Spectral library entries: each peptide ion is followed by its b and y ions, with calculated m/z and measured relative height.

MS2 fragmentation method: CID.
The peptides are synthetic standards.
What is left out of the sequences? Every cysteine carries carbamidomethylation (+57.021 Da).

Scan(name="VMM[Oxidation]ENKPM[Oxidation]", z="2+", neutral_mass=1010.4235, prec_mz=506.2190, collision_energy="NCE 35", peakList=[(166.05, 100, "y1"), (231.12, 1500, "b2"), (263.11, 2100, "y2"), (378.15, 1899, "b3"), (391.20, 10000, "y3"), (456.68, 4399, "y7(2+)"), (621.24, 400, "b5"), (634.29, 3799, "y5"), (749.33, 800, "b6"), (781.32, 6299, "y6")])

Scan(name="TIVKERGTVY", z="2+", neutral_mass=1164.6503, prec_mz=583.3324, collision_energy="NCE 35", peakList=[(182.08, 400, "y1"), (215.14, 2300, "b2"), (281.15, 400, "y2"), (314.21, 800, "b3"), (362.68, 100, "y6(2+)"), (364.23, 200, "b6(2+)"), (426.73, 1500, "y7(2+)"), (442.30, 200, "b4"), (443.26, 300, "b8(2+)"), (476.27, 10000, "y8(2+)"), (492.80, 2100, "b9(2+)"), (532.81, 500, "y9(2+)"), (571.34, 400, "b5"), (595.32, 1400, "y5"), (724.36, 4600, "y6"), (727.45, 800, "b6"), (784.47, 200, "b7"), (852.46, 4800, "y7"), (885.52, 500, "b8"), (951.53, 6001, "y8"), (984.58, 700, "b9")])

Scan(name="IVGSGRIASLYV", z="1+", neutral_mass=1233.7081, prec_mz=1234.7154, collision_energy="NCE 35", peakList=[(481.27, 200, "y4"), (570.34, 4199, "b6"), (683.42, 1200, "b7"), (754.46, 1100, "b8"), (821.49, 800, "y7"), (841.49, 1400, "b9"), (878.51, 1700, "y8"), (954.57, 3401, "b10"), (965.54, 600, "y9"), (1022.56, 1899, "y10"), (1117.64, 10000, "b11"), (1121.63, 500, "y11")])

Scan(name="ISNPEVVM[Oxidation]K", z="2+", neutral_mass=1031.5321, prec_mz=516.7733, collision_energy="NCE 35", peakList=[(201.12, 1200, "b2"), (294.15, 400, "y2"), (315.17, 1100, "b3"), (359.69, 1000, "y6(2+)"), (393.22, 800, "y3"), (412.22, 100, "b4"), (416.72, 6299, "y7(2+)"), (460.23, 600, "y8(2+)"), (492.29, 600, "y4"), (541.26, 200, "b5"), (621.33, 700, "y5"), (640.33, 300, "b6"), (718.38, 10000, "y6"), (739.40, 200, "b7"), (832.42, 4199, "y7"), (886.43, 700, "b8"), (919.46, 1400, "y8")])

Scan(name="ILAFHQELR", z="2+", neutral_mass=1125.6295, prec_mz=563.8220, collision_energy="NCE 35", peakList=[(175.12, 300, "y1"), (227.18, 1700, "b2"), (288.20, 3401, "y2"), (298.21, 1300, "b3"), (341.69, 2200, "y5(2+)"), (415.22, 2200, "y6(2+)"), (417.25, 1500, "y3"), (445.28, 200, "b4"), (450.74, 10000, "y7(2+)"), (507.28, 3999, "y8(2+)"), (545.30, 3999, "y4"), (582.34, 1100, "b5"), (682.36, 5898, "y5"), (710.40, 600, "b6"), (829.43, 3501, "y6"), (839.44, 3301, "b7"), (900.47, 6802, "y7"), (952.53, 600, "b8"), (1013.55, 200, "y8")])

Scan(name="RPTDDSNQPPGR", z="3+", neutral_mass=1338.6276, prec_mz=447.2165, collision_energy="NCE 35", peakList=[(213.63, 1700, "y4(2+)"), (232.14, 100, "y2"), (254.16, 400, "b2"), (277.66, 400, "y5(2+)"), (329.19, 1100, "y3"), (334.68, 300, "y6(2+)"), (336.65, 300, "b6(2+)"), (355.21, 100, "b3"), (378.19, 100, "y7(2+)"), (393.67, 1700, "b7(2+)"), (426.25, 9600, "y4"), (435.71, 10000, "y8(2+)"), (457.70, 6201, "b8(2+)"), (470.24, 300, "b4"), (506.23, 500, "b9(2+)"), (543.74, 400, "y10(2+)"), (554.30, 800, "y5"), (583.27, 200, "b11(2+)"), (585.26, 600, "b5"), (592.27, 100, "y11(2+)"), (672.29, 900, "b6"), (786.34, 700, "b7"), (914.40, 600, "b8")])

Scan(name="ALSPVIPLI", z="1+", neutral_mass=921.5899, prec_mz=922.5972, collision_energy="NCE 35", peakList=[(342.24, 1100, "y3"), (369.21, 200, "b4"), (455.32, 400, "y4"), (468.28, 1801, "b5"), (581.37, 10000, "b6"), (651.44, 2200, "y6"), (678.42, 300, "b7"), (738.48, 800, "y7"), (791.50, 1600, "b8")])

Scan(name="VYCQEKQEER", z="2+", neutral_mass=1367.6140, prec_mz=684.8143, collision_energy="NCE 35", peakList=[(263.14, 706, "b2"), (304.16, 4470, "y2"), (409.70, 118, "y6(2+)"), (423.17, 1412, "b3"), (433.20, 1765, "y3"), (533.24, 235, "b8(2+)"), (551.23, 353, "b4"), (553.75, 8472, "y8(2+)"), (561.26, 3059, "y4"), (597.76, 353, "b9(2+)"), (635.28, 10000, "y9(2+)"), (689.36, 235, "y5"), (808.37, 588, "b6"), (818.40, 5293, "y6"), (936.42, 706, "b7"), (946.46, 3059, "y7"), (1065.47, 3999, "b8"), (1106.49, 3176, "y8"), (1194.51, 1412, "b9")])

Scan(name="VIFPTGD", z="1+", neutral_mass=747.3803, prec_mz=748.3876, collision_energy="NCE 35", peakList=[(292.11, 300, "y3"), (360.23, 100, "b3"), (389.17, 10000, "y4"), (536.24, 6499, "y5"), (558.33, 400, "b5"), (615.35, 1400, "b6"), (649.32, 200, "y6")])

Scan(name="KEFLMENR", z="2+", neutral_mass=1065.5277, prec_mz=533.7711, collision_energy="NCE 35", peakList=[(175.12, 353, "y1"), (258.14, 941, "b2"), (289.16, 3765, "y2"), (405.21, 1177, "b3"), (418.20, 1647, "y3"), (446.72, 471, "b7(2+)"), (469.72, 353, "y7(2+)"), (518.30, 1412, "b4"), (549.24, 4236, "y4"), (649.34, 471, "b5"), (662.33, 3530, "y5"), (778.38, 2235, "b6"), (809.40, 10000, "y6"), (892.42, 118, "b7"), (938.44, 8589, "y7")])

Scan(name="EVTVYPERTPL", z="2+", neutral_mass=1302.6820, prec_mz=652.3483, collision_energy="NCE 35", peakList=[(229.12, 900, "b2"), (330.17, 500, "b3"), (429.23, 1100, "b4"), (438.23, 600, "y7(2+)"), (486.30, 300, "y4"), (487.75, 200, "b8(2+)"), (538.27, 1300, "b9(2+)"), (586.80, 1500, "b10(2+)"), (587.83, 800, "y10(2+)"), (592.30, 2300, "b5"), (615.35, 400, "y5"), (712.40, 10000, "y6"), (818.39, 200, "b7"), (875.46, 6001, "y7"), (974.53, 1000, "y8"), (1075.58, 2200, "y9")])